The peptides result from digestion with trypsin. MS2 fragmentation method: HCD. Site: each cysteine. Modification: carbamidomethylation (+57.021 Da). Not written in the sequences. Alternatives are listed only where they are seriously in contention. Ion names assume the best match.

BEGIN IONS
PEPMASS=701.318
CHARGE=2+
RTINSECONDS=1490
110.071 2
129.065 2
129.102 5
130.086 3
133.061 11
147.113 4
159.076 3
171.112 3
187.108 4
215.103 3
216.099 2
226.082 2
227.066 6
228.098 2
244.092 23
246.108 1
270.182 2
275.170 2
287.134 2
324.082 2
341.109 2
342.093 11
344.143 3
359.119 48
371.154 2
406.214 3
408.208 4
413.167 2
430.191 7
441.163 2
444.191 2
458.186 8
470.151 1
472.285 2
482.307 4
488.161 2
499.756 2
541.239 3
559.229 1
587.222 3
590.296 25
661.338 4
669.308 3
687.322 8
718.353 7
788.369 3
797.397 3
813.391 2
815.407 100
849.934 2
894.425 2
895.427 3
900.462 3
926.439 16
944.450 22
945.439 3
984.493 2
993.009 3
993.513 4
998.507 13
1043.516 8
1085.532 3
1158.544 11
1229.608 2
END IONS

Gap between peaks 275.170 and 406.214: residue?
With a residue mass of 131.040, methionine (M) matches the gap of 131.044.

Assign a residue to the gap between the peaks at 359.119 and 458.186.
Taking the difference yields 99.067, in agreement with valine (V), residue mass 99.068.

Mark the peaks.
147.113: y1
275.170: y3
406.214: y4
590.296: y6
661.338: y7
718.353: y8
815.407: y9
408.208: y9++
944.450: y10
1043.516: y11
1158.544: y12
244.092: b2
359.119: b3
458.186: b4
129.102: y1-H2O
130.086: y1-NH3
797.397: y9-H2O
926.439: y10-H2O
226.082: b2-H2O
227.066: b2-NH3
341.109: b3-H2O
342.093: b3-NH3
441.163: b4-NH3
216.099: a2
430.191: a4
129.065: internal GA
187.108: internal DV-CO
215.103: internal DV
344.143: internal DVE
444.191: internal PSMGA

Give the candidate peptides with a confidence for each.
DQDVEPGAPSMGAK
Assignment confidence: 99%

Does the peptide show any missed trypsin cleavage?
Zero.

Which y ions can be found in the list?
y1, y3, y4, y6, y7, y8, y9, y10, y11 and y12.